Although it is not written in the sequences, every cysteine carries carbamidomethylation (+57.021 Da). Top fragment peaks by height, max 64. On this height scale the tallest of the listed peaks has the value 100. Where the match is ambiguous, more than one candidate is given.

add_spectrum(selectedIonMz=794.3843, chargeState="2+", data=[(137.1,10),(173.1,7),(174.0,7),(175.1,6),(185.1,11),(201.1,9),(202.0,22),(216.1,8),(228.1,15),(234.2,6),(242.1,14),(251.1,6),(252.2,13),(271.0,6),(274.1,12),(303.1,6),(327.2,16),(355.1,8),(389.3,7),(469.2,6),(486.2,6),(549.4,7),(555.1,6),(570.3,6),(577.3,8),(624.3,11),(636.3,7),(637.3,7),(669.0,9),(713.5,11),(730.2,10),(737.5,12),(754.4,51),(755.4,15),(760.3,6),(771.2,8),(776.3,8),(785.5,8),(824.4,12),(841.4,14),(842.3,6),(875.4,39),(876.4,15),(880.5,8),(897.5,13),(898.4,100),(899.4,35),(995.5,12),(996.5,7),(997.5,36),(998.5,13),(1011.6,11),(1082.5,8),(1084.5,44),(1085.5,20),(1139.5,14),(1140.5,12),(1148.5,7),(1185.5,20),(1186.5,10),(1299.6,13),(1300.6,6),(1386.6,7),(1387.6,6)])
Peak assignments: 185.1 -> y1 | 242.1 -> y2 | 355.1 -> y3 | 570.3 -> y5 | 754.4 -> y7 | 841.4 -> y8 | 898.4 -> y9 | 997.5 -> y10 | 1084.5 -> y11 | 1185.5 -> y12 | 1299.6 -> y13 | 737.5 -> y15^2 | 202.0 -> b2 | 824.4 -> y8-NH3 | 880.5 -> y9-H2O | 271.0 -> b3-H2O | 486.2 -> b5-H2O | 730.2 -> b8-NH3 | 174.0 -> a2 | 785.5 -> precursor-H2O^2 | 755.4 -> y7 isotope | 842.3 -> y8 isotope | 899.4 -> y9 isotope | 998.5 -> y10 isotope | 1085.5 -> y11 isotope | 1186.5 -> y12 isotope | 1300.6 -> y13 isotope
Putative peptide: NSSNTSVGSPSNTIGR[Label:13C(6)15N(4)] (confident)
Mods: a heavy SILAC label on R16 | Calculated monoisotopic mass: 1586.7524 Da | Precursor error: +1.0 ppm | Protein's organism: Homo sapiens | Stretches of unproven order: P10-S11, N12-T13

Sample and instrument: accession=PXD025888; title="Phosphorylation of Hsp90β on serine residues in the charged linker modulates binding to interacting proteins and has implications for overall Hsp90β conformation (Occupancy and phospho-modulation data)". The material is from Homo sapiens. Tandem mass spectra were obtained on Orbitrap Fusion. MS2 resolution: low (0.5 m/z tolerance).